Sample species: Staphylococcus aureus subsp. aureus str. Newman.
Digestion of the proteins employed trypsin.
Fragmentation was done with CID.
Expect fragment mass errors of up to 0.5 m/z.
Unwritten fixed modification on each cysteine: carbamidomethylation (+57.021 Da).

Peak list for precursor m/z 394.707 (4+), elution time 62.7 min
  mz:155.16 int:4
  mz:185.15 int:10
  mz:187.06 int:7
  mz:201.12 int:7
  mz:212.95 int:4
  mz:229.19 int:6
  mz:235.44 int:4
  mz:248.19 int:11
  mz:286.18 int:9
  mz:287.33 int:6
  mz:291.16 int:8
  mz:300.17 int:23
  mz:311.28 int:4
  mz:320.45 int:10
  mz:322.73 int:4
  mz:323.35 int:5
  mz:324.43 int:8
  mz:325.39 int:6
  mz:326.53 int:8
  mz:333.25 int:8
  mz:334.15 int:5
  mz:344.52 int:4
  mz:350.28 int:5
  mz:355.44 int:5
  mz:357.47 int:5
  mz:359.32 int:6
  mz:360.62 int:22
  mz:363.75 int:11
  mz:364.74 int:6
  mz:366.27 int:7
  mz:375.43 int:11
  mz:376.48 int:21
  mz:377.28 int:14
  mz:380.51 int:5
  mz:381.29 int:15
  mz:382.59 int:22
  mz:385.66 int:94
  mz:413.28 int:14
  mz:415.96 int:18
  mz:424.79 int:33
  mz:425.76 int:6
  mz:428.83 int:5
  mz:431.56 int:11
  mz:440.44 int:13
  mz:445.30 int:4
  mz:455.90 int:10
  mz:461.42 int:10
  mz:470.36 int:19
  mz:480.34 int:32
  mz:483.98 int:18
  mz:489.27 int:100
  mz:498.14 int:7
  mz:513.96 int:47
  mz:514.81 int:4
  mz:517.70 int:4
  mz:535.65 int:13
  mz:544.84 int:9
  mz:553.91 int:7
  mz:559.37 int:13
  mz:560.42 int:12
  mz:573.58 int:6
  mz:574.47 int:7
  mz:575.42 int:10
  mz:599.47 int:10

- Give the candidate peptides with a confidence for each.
  K[+8.0142]EFGEEQVHIWR[+10.0083]
ID confidence: confident

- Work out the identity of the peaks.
  - y(1), 185.15
- b(2)-H2O, 248.19
- b(5)^2, 300.17
- b(3), 413.28
- y(6)^2, 424.79
- b(4), 470.36
- y(7)^2, 489.27
- y(8)^2, 553.91
- b(5), 599.47

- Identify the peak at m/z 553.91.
  You are looking at y(8)^2 at m/z 553.91, which corresponds to the last 8 residues (EEQVHIWR), charge 2+.

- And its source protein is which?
  2,3-bisphosphoglycerate-dependent phosphoglycerate mutase (gpmA, A6QJQ5), residues 103 to 114.

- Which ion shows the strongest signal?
  Assignment for m/z 489.27: y(7)^2, i.e. the last 7 residues (EQVHIWR), charge 2+.